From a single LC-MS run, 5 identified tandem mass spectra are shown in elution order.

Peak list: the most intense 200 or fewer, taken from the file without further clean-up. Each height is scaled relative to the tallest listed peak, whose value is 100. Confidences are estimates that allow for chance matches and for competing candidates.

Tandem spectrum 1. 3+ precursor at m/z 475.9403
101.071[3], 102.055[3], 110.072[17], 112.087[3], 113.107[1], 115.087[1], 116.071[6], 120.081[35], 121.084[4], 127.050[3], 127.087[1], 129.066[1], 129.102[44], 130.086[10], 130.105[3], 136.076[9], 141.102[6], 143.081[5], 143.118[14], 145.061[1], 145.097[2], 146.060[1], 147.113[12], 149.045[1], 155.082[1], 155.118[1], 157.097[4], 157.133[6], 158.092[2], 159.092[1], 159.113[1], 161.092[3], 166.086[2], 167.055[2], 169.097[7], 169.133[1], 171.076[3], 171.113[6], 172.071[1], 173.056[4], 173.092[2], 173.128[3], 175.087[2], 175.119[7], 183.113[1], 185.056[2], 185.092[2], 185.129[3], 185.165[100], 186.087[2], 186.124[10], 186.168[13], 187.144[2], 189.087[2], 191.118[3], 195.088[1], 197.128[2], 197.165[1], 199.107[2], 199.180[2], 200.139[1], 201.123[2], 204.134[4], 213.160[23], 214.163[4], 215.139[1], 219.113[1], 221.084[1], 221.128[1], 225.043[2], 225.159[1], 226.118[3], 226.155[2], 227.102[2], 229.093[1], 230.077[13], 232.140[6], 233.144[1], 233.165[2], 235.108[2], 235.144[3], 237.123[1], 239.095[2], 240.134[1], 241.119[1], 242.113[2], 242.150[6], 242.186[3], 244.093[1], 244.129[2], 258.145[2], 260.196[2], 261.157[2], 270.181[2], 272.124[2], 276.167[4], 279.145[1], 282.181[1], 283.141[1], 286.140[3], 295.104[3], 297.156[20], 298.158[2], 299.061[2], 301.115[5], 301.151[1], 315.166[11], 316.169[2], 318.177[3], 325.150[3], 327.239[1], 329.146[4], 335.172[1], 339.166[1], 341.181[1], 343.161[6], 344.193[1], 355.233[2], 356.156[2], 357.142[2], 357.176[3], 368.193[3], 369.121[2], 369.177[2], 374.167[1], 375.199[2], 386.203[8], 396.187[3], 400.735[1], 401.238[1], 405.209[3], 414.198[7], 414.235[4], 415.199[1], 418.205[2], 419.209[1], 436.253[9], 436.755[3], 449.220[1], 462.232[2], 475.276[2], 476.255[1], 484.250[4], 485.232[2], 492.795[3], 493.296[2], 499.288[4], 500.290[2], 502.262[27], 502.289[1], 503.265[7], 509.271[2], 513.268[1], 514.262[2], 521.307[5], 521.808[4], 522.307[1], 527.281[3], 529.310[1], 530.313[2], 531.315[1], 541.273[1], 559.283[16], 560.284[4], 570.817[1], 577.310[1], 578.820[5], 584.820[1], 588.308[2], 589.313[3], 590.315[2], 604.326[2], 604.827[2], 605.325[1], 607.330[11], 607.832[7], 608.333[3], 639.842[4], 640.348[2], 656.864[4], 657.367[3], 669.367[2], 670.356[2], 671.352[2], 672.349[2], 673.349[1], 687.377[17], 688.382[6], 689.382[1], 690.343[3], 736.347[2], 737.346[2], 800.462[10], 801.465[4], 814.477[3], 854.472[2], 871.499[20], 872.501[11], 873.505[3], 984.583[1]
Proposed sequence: QATKILSELHASK (prob. 0.85)
Peak identities: y1 +K 147.113, y7²⁺ 386.203, y9²⁺ +IL 499.288, b3 +QAT 301.151, b8 871.499, b8²⁺ 436.253, b9 +L 984.583, b9²⁺ 492.795, y1-H2O 129.102, y1-NH3 130.086, b3-H2O 283.141, b8-NH3 854.472, a1 101.071, immonium E 102.055, immonium H 110.072, y1-H2O 13C 130.105, b8²⁺ 13C 436.755, b9²⁺ 13C 493.296, b8 13C 872.501, b8 13C2 873.505

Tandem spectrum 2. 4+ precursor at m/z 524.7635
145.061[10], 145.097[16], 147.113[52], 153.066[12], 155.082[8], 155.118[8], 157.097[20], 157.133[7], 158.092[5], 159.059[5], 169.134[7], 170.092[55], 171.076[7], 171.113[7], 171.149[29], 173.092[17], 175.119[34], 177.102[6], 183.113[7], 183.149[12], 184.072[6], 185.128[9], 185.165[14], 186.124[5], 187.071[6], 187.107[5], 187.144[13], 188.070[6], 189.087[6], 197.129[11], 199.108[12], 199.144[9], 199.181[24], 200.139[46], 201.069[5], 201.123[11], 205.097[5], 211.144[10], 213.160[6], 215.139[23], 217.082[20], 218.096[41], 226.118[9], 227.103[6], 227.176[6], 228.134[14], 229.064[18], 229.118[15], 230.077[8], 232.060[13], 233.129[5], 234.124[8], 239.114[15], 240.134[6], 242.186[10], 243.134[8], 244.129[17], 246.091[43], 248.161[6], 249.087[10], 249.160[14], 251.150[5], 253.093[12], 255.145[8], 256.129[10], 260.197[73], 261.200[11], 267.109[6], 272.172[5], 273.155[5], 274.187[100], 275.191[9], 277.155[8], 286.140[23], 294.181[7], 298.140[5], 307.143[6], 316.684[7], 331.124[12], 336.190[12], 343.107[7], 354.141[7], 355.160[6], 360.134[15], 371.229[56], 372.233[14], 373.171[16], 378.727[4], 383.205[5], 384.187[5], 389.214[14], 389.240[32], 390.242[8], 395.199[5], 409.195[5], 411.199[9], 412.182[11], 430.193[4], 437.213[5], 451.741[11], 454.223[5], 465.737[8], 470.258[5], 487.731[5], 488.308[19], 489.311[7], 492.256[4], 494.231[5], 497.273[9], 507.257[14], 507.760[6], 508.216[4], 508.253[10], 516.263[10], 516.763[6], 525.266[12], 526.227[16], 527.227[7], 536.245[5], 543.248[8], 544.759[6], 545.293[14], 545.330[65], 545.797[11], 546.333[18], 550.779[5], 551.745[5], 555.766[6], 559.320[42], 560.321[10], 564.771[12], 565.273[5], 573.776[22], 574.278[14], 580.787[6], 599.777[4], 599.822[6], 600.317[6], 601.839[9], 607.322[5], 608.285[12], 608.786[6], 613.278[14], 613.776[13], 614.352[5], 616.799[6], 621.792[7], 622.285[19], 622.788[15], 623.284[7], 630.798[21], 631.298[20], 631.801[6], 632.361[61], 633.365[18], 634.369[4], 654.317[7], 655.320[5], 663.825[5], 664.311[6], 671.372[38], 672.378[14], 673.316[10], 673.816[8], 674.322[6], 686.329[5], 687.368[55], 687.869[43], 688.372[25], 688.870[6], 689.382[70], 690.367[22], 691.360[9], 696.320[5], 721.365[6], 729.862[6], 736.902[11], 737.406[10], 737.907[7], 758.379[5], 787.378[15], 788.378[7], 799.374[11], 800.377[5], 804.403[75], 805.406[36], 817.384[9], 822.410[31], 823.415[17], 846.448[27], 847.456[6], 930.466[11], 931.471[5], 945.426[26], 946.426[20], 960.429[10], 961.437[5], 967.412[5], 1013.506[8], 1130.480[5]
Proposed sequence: ATTHDKYLTDNFGSGVELK (prob. 0.99)
Peak identities: y1 +K 147.113, y2 +L 260.197, y3 +E 389.240, y4 +V 488.308, y5 +G 545.330, y6 +S 632.361, y6²⁺ 316.684, y7 +G 689.382, b2 +AT 173.092, b4 +TH 411.199, b6 +DK 654.317, b7 +Y 817.384, b7²⁺ 409.195, b8 +L 930.466, b8²⁺ 465.737, b9²⁺ +T 516.263, b10²⁺ +D 573.776, b11²⁺ +N 630.798, y2-H2O 242.186, y3-H2O 371.229, y6-H2O 614.352, y7-H2O 671.372, y7-H2O²⁺ 336.190, b2-H2O 155.082, b3-H2O 256.129, b5-H2O 508.216, b7-H2O 799.374, b9-H2O 1013.506, b9-H2O²⁺ 507.257, b10-H2O²⁺ 564.771, b11-H2O²⁺ 621.792, b11-NH3²⁺ 622.285, a2 145.097, a4 383.205, internal-SGV-H2O 226.118, internal-SGV 244.129, internal-GVE 286.140, internal-TDN 331.124, internal-THD 354.141, internal-SGVE 373.171, y2 13C 261.200, y3-H2O 13C 372.233, y3 13C 390.242, y4 13C 489.311, b9-H2O²⁺ 13C 507.760, b9²⁺ 13C 516.763, y5 13C 546.333, b10-H2O²⁺ 13C 565.273, b10²⁺ 13C 574.278, b11-NH3²⁺ 13C 622.788, b11-NH3²⁺ 13C2 623.284, b11²⁺ 13C 631.298, b11²⁺ 13C2 631.801, y6 13C 633.365, y6 13C2 634.369, b6 13C 655.320, y7-H2O 13C 672.378, b7-H2O 13C 800.377, b8 13C 931.471
Further peaks fit a co-eluting peptide: NMNMGIDVR, charge 2, m/z 525.25; its peaks: y1 175.119, b2 246.091, y2 274.187, b3 360.134, y3 389.214, y5 559.320, y7 804.403

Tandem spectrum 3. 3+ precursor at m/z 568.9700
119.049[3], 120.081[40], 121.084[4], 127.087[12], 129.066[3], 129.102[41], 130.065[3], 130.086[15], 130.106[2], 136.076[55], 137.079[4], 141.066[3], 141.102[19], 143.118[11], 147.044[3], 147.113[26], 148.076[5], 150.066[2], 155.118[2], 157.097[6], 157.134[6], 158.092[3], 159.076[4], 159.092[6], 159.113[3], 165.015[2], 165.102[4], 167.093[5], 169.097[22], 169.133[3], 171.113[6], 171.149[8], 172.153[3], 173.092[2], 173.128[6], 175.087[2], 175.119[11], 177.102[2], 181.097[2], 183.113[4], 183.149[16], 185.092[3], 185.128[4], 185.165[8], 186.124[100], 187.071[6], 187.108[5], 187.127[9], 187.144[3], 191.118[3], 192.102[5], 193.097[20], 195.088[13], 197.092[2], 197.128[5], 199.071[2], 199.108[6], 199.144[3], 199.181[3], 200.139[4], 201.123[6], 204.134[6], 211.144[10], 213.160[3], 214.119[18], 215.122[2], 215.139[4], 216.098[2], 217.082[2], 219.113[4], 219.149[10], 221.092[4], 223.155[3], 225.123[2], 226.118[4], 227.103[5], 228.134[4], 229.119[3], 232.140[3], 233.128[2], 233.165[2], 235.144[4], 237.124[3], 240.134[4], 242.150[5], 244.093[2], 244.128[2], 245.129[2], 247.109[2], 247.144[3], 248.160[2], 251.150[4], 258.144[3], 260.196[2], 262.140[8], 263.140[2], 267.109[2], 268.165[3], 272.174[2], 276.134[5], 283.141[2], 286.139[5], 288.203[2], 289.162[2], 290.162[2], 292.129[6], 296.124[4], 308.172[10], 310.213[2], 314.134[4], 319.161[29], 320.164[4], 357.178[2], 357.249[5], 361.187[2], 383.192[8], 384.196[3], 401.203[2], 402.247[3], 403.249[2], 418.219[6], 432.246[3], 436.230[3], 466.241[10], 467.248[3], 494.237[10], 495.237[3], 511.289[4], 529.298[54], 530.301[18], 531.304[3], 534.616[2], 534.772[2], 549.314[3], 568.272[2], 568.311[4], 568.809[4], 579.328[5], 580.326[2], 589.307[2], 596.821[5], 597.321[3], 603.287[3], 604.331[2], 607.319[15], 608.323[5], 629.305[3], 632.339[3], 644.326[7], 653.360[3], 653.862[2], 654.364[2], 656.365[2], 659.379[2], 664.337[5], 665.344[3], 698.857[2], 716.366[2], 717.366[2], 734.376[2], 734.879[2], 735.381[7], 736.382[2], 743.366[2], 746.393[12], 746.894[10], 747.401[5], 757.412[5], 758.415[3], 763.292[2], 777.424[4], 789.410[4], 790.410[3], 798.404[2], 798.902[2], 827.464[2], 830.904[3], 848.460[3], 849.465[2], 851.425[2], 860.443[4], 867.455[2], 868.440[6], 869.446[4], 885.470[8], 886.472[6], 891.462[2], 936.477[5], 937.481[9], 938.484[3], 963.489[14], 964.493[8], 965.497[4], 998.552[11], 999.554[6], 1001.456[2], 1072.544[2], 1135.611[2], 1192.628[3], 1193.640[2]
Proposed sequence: NVGEIGHIQIDPIGDK (prob. 0.99)
Peak identities: y1 +K 147.113, y2 +D 262.140, y3 +G 319.161, y4 +I 432.246, y5 +P 529.298, y6 +D 644.326, y7 +I 757.412, y8 +Q 885.470, y9 +I 998.552, y10 +H 1135.611, y11 +G 1192.628, y11²⁺ 596.821, y12²⁺ +I 653.360, y14²⁺ +GE 746.393, b2 +NV 214.119, y1-H2O 129.102, y1-NH3 130.086, y2-H2O 244.128, y5-H2O 511.289, y8-H2O 867.455, y8-NH3 868.440, b2-NH3 197.092, a2 186.124, internal-PIG 268.165, internal-VGE 286.139, internal-IGH 308.172, internal-QID 357.178, internal-DPIG 383.192, internal-GHIQ 436.230, y1-H2O 13C 130.106, a2 13C 187.127, b2 13C 215.122, y2 13C 263.140, y3 13C 320.164, internal-DPIG 13C 384.196, y5 13C 530.301, y5 13C2 531.304, y11²⁺ 13C 597.321, y12²⁺ 13C 653.862, y12²⁺ 13C2 654.364, y14²⁺ 13C 746.894, y14²⁺ 13C2 747.401, y7 13C 758.415, y8-NH3 13C 869.446, y8 13C 886.472, y9 13C 999.554, y11 13C 1193.640

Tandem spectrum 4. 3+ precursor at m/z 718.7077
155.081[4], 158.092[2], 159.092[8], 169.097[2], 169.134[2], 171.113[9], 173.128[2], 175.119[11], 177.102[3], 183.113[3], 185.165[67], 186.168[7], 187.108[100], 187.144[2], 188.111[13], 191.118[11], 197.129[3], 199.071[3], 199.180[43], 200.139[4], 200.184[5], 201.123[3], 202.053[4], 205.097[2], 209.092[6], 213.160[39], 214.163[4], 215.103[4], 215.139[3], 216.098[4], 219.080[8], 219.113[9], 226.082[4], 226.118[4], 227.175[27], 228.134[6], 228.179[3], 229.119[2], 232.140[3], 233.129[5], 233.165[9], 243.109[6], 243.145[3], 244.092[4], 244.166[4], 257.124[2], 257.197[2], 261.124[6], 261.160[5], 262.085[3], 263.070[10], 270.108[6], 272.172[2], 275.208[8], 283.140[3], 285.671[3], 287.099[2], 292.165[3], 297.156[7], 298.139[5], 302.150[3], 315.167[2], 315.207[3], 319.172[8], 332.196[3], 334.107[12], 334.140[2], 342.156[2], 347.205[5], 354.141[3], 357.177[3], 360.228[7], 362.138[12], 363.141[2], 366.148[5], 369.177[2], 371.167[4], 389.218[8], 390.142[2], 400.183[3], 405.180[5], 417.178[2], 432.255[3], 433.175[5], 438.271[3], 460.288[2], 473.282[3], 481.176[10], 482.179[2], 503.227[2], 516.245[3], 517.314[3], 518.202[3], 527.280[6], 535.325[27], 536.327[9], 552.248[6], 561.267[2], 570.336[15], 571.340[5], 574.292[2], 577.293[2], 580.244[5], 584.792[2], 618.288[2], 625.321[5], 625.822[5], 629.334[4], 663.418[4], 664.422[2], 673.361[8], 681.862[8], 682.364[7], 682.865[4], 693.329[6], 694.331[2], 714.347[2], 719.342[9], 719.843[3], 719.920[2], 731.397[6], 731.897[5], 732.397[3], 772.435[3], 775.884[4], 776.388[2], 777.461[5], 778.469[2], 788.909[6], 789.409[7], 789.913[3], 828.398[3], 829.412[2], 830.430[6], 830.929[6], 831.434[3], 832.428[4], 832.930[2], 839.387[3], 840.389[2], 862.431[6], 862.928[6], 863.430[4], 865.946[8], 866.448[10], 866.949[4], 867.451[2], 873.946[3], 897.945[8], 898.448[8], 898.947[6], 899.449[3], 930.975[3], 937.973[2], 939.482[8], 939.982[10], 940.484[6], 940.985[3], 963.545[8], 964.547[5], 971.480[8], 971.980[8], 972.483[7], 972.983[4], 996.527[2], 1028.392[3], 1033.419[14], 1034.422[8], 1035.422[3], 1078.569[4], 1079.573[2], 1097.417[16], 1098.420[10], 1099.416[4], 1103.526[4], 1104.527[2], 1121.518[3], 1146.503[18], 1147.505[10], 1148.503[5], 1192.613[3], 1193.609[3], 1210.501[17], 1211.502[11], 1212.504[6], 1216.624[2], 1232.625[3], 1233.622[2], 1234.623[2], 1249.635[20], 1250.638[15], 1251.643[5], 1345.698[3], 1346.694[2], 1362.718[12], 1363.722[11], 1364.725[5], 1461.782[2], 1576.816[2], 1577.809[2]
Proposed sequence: VLFAM(ox)DVLGNDWNKPYKK (prob. 0.99)
Peak identities: y2 +KK 275.208, y3 +Y 438.271, y4 +P 535.325, y5 +K 663.418, y6 +N 777.461, y7 +W 963.545, y8 +D 1078.569, y9 +N 1192.613, y10 +G 1249.635, y10²⁺ 625.321, y11 +L 1362.718, y11²⁺ 681.862, y12 +V 1461.782, y12²⁺ 731.397, y13 +D 1576.816, y13²⁺ 788.909, y14²⁺ +M(ox) 862.431, y15²⁺ +A 897.945, y16²⁺ +F 971.480, b2 +VL 213.160, b3 +F 360.228, b6 +AM(ox)D 693.329, y2-H2O 257.197, y4-H2O 517.314, y11-NH3 1345.698, y14-CH4SO²⁺ 830.430, y15-CH4SO²⁺ 865.946, y16-CH4SO²⁺ 939.482, b6-CH4SO 629.334, a2 185.165, internal-GND 287.099, internal-LFA 332.196, internal-AM(ox)D 334.107, internal-M(ox)DV 362.138, internal-FAM(ox) 366.148, internal-KPY 389.218, internal-LGND 400.183, internal-AM(ox)DV 433.175, internal-FAM(ox)D 481.176, immonium W 159.092, a2 13C 186.168, b2 13C 214.163, internal-M(ox)DV 13C 363.141, internal-FAM(ox)D 13C 482.179, y4 13C 536.327, y10²⁺ 13C 625.822, y5 13C 664.422, y11²⁺ 13C 682.364, y11²⁺ 13C2 682.865, b6 13C 694.331, y12²⁺ 13C 731.897, y12²⁺ 13C2 732.397, y6 13C 778.469, y13²⁺ 13C 789.409, y13²⁺ 13C2 789.913, y14-CH4SO²⁺ 13C 830.929, y14-CH4SO²⁺ 13C2 831.434, y14²⁺ 13C 862.928, y14²⁺ 13C2 863.430, y15-CH4SO²⁺ 13C 866.448, y15-CH4SO²⁺ 13C2 866.949, y15-CH4SO²⁺ 13C3 867.451, y15²⁺ 13C 898.448, y15²⁺ 13C2 898.947, y15²⁺ 13C3 899.449, y16-CH4SO²⁺ 13C 939.982, y16-CH4SO²⁺ 13C2 940.484, y16-CH4SO²⁺ 13C3 940.985, y7 13C 964.547, y16²⁺ 13C 971.980, y16²⁺ 13C2 972.483, y16²⁺ 13C3 972.983, y8 13C 1079.573, y9 13C 1193.609, y10 13C 1250.638, y10 13C2 1251.643, y11-NH3 13C 1346.694, y11 13C 1363.722, y11 13C2 1364.725, y13 13C 1577.809

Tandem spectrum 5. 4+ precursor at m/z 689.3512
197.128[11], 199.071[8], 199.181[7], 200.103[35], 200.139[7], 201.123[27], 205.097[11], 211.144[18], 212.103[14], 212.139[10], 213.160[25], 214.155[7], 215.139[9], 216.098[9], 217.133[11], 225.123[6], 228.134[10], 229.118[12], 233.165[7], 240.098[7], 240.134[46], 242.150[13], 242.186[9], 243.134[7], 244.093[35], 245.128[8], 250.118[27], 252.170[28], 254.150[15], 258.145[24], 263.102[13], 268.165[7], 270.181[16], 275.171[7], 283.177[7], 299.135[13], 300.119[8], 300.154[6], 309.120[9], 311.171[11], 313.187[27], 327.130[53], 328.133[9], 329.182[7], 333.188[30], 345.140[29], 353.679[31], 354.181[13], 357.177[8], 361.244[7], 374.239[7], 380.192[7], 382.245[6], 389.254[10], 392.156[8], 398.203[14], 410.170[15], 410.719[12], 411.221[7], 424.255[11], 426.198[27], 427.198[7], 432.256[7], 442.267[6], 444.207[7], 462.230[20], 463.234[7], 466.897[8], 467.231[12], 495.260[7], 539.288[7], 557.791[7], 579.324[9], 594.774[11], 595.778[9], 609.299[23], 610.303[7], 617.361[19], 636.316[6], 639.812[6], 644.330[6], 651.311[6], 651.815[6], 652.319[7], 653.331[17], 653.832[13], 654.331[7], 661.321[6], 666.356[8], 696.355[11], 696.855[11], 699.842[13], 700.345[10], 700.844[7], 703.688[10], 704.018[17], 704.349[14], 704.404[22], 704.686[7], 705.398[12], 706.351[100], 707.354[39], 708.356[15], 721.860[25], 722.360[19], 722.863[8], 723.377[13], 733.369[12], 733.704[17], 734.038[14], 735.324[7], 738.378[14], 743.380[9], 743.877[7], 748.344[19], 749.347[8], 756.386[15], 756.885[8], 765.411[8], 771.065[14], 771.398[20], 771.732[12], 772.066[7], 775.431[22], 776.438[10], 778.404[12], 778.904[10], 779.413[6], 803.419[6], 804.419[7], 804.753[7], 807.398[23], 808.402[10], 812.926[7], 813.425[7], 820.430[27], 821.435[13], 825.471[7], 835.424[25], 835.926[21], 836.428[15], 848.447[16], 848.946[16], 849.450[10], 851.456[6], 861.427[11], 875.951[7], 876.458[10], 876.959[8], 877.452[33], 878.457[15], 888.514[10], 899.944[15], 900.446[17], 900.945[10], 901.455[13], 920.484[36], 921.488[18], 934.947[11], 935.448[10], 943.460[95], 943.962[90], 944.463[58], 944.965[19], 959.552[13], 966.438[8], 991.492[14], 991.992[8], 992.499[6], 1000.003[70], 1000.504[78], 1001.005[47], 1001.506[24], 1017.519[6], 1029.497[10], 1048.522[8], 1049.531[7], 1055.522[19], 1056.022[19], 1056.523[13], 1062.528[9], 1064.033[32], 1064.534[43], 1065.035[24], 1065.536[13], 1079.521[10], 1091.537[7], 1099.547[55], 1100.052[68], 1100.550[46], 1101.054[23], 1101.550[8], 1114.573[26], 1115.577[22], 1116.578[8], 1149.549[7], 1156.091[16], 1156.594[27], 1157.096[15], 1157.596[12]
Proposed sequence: DAGTVLAQLSENLHRNDLTPFETGR (prob. 0.99)
Peak identities: y3 +TGR 333.188, y4 +E 462.230, y5 +F 609.299, y6 +P 706.351, y6²⁺ 353.679, y7 +T 807.398, y8 +L 920.484, y10 +ND 1149.549, y11²⁺ +R 653.331, y12²⁺ +H 721.860, y13²⁺ +L 778.404, y14²⁺ +N 835.424, y15²⁺ +E 899.944, y16²⁺ +S 943.460, y17²⁺ +L 1000.003, y18²⁺ +Q 1064.033, y19²⁺ +A 1099.547, y19³⁺ 733.369, y20²⁺ +L 1156.091, y20³⁺ 771.065, b3 +DAG 244.093, b4 +T 345.140, b5 +V 444.207, b8 +LAQ 756.386, b15²⁺ 803.419, y11-H2O²⁺ 644.330, y16-NH3²⁺ 934.947, y17-NH3²⁺ 991.492, y18-NH3²⁺ 1055.522, b4-H2O 327.130, b5-H2O 426.198, b8-H2O 738.378, b9-H2O 851.456, a3 216.098, internal-LT-H2O 197.128, internal-AQ 200.103, internal-NL-CO 200.139, internal-TV 201.123, internal-VL 213.160, internal-QL-CO 214.155, internal-LT 215.139, internal-PF-CO 217.133, internal-NL 228.134, internal-DL 229.118, internal-GTV-H2O 240.134, internal-QL 242.150, internal-PF 245.128, internal-GTV 258.145, internal-QLS-H2O 311.171, internal-LAQ 313.187, internal-QLS 329.182, internal-ENL 357.177, b4-H2O 13C 328.133, y6²⁺ 13C 354.181, b5-H2O 13C 427.198, y4 13C 463.234, y5 13C 610.303, y11²⁺ 13C 653.832, y11²⁺ 13C2 654.331, y6 13C 707.354, y6 13C2 708.356, y12²⁺ 13C 722.360, y12²⁺ 13C2 722.863, y19³⁺ 13C 733.704, y19³⁺ 13C2 734.038, y20³⁺ 13C 771.398, y20³⁺ 13C2 771.732, y20³⁺ 13C3 772.066, y13²⁺ 13C 778.904, y7 13C 808.402, y14²⁺ 13C 835.926, y14²⁺ 13C2 836.428, y15²⁺ 13C 900.446, y15²⁺ 13C2 900.945, y8 13C 921.488, y16-NH3²⁺ 13C 935.448, y16²⁺ 13C 943.962, y16²⁺ 13C2 944.463, y16²⁺ 13C3 944.965, y17-NH3²⁺ 13C 991.992, y17-NH3²⁺ 13C2 992.499, y17²⁺ 13C 1000.504, y17²⁺ 13C2 1001.005, y17²⁺ 13C3 1001.506, y18-NH3²⁺ 13C 1056.022, y18-NH3²⁺ 13C2 1056.523, y18²⁺ 13C 1064.534, y18²⁺ 13C2 1065.035, y18²⁺ 13C3 1065.536, y19²⁺ 13C 1100.052, y19²⁺ 13C2 1100.550, y19²⁺ 13C3 1101.054, y20²⁺ 13C 1156.594, y20²⁺ 13C2 1157.096, y20²⁺ 13C3 1157.596

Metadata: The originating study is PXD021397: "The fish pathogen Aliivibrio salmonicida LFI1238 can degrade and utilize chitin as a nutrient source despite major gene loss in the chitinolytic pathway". Organism(s): Aliivibrio salmonicida LFI1238. Experimental condition: strain: LFI1238; medium: minimal medium with 1% beta-chitin as sole carbon source; time: mid-exponential phase. Cleavage enzyme: trypsin. Acquisition: HCD on Q Exactive.